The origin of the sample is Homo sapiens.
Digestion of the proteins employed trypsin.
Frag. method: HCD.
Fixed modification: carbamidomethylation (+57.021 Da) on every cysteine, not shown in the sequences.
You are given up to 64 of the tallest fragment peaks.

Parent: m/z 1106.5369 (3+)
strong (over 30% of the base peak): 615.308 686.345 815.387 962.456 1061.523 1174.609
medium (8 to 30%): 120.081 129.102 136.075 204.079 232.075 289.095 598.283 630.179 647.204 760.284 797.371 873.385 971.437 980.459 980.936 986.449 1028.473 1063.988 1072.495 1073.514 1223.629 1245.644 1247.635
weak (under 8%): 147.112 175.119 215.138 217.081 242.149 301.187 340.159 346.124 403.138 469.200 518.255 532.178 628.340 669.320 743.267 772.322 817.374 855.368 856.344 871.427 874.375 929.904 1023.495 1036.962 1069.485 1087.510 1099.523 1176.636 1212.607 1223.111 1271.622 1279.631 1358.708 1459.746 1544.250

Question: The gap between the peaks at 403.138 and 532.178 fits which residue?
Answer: The interval measures 129.040 and matches glutamate (E), residue mass 129.043.

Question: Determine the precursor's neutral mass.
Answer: Computed: 3316.589 Da. Method: (m/z − 1.00728) × 3.

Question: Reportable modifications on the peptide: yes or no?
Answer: None to report.

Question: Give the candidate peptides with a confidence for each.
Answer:
* CAGNEDIITLRAEDNADTLALVFEAPNQEK - near certain, 99%

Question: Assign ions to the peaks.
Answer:
962.456: y8
615.308: y5
686.345: y6
1061.523: y9
815.387: y7
1174.609: y10
1245.644: y11
204.079: a2
232.075: b2
129.102: y1-H2O
1063.988: b20-NH3^2
598.283: y5-NH3
971.437: b18-H2O^2
1072.495: b20^2
289.095: b3
797.371: y7-H2O
760.284: b7
647.204: b6
120.081: Imm-F
1028.473: b19-NH3^2
630.179: b6-NH3
340.159: int. PNQ
1087.510: b10
469.200: int. PNQE
856.344: b8-NH3
929.904: b17^2
532.178: b5
403.138: b4
743.267: b7-NH3
147.112: y1
1069.485: b10-H2O
217.081: int. DT
1223.111: y22^2
215.138: int. IT
669.320: y6-NH3
518.255: y4
855.368: b8-H2O

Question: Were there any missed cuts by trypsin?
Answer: n = 1; after R11.